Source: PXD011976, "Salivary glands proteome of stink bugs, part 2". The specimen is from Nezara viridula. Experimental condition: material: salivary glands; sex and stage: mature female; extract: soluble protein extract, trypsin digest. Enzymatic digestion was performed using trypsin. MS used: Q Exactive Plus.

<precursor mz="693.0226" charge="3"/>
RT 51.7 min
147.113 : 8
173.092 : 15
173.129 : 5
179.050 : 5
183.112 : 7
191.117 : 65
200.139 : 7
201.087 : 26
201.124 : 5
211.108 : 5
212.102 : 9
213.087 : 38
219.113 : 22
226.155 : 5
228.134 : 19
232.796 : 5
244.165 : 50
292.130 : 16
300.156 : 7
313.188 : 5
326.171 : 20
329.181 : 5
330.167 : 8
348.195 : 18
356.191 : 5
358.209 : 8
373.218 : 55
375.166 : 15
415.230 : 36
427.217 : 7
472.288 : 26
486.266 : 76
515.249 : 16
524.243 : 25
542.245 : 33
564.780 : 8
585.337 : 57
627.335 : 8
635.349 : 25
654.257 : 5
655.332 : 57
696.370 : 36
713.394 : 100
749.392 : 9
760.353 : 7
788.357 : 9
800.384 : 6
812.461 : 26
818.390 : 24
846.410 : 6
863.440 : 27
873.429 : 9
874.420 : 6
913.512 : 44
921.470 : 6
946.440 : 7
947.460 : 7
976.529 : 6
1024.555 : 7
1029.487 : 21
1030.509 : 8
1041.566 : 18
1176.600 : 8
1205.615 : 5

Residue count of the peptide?
Residue count: 19.

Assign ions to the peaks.
ion	m/z
y1	147.11
int TV-CO	173.13
int TV-H2O	183.11
a2	191.12
int VQ-CO	200.14
int TV	201.12
int NP	212.10
int PD	213.09
b2	219.11
y2-H2O	226.16
int VQ	228.13
y2	244.17
int YQ	292.13
int PDI	326.17
int QTV	329.18
int DIT	330.17
int QVAG	356.19
y3	358.21
y4	415.23
int PDIT	427.22
y5	486.27
int PDITD	542.25
y6	585.34
int PDITDL	655.33
y7-NH3	696.37
y7	713.39
b7	760.35
y8	812.46
b8	873.43
y9	913.51
y17-NH3²⁺	921.47
y10	1041.57

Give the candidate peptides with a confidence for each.
#1 AFPDITDLYQTVQVAGNPK, confident, 99%
Probably mixed in: AEVSC[Carbamidomethyl]QLLAELNNYVPTR/3 at m/z 693.02, with b2 201.09, b3 300.16, y3 373.22, y4 472.29, y5 635.35, y6 749.39, b7 788.36, y7 863.44, y10 1176.60